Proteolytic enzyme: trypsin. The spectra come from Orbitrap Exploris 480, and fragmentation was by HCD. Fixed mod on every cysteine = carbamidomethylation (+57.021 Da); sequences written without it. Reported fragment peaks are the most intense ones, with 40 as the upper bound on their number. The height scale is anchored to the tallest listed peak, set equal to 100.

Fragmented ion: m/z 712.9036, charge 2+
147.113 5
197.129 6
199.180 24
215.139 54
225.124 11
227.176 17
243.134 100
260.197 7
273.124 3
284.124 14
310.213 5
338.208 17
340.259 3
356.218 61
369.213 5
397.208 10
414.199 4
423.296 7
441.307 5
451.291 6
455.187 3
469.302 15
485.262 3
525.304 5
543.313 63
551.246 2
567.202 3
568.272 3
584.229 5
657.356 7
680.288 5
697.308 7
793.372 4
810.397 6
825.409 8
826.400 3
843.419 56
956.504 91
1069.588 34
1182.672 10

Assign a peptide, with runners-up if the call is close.
ELLIIEGNPGEIK, 0.99

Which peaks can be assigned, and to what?
| m/z | ion |
|---|---|
| 147.113 | y1 |
| 199.180 | int(LL-CO) |
| 215.139 | a2 |
| 225.124 | b2-H2O |
| 227.176 | int(LL) |
| 243.134 | b2 |
| 260.197 | y2 |
| 284.124 | int(PGE) |
| 338.208 | b3-H2O |
| 340.259 | int(LLI) |
| 356.218 | b3 |
| 397.208 | int(PGEI) |
| 414.199 | int(IEGN) |
| 441.307 | a4 |
| 451.291 | b4-H2O |
| 469.302 | b4 |
| 525.304 | y5-H2O |
| 543.313 | y5 |
| 657.356 | y6 |
| 825.409 | y8-H2O |
| 826.400 | y8-NH3 |
| 843.419 | y8 |
| 956.504 | y9 |
| 1069.588 | y10 |
| 1182.672 | y11 |

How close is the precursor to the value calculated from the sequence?
Calc. m/z 712.9034, error +0.3 ppm.

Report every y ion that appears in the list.
y1, y2, y5, y6, y8, y9, y10 and y11.

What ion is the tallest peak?
You are looking at b2 at m/z 243.134, which corresponds to the first 2 residues (EL), charge 1+.

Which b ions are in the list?
b2, b3 and b4.